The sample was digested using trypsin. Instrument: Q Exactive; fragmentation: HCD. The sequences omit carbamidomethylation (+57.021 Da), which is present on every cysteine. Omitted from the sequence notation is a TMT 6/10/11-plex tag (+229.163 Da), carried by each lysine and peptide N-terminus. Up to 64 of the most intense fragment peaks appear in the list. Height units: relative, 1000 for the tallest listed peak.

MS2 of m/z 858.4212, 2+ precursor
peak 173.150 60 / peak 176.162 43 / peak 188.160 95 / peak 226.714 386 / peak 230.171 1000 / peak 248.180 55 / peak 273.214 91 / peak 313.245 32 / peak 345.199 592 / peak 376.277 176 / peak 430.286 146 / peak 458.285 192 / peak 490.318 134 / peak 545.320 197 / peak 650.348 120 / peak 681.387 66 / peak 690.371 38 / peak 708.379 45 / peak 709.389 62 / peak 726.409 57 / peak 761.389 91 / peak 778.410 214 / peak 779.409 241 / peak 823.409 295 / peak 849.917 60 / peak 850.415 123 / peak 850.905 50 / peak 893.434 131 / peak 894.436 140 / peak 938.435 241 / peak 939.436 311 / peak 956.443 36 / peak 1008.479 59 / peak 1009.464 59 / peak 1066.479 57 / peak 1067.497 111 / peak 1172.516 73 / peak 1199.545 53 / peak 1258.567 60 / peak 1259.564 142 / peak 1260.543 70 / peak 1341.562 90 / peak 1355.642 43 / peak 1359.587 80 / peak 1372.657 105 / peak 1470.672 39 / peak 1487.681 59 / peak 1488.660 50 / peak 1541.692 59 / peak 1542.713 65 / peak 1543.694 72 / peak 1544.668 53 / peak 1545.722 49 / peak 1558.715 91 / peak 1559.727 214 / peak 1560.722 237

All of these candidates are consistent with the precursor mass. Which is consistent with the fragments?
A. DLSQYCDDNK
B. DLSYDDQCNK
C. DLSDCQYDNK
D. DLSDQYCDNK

Answer: B, DLSYDDQCNK.

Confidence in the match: probable
Annotated peaks:
230.17,intact tag
345.20,b1
823.41,b5
938.44,b6
778.41,y4
545.32,b3
458.29,b2
376.28,y1
430.29,a2
894.44,y5 13C
490.32,y2
893.43,y5
650.35,y3
761.39,y4-NH3
1258.57,y8
849.92,precursor-NH3++
1008.48,y6
1066.48,b7
708.38,b4
690.37,b4-H2O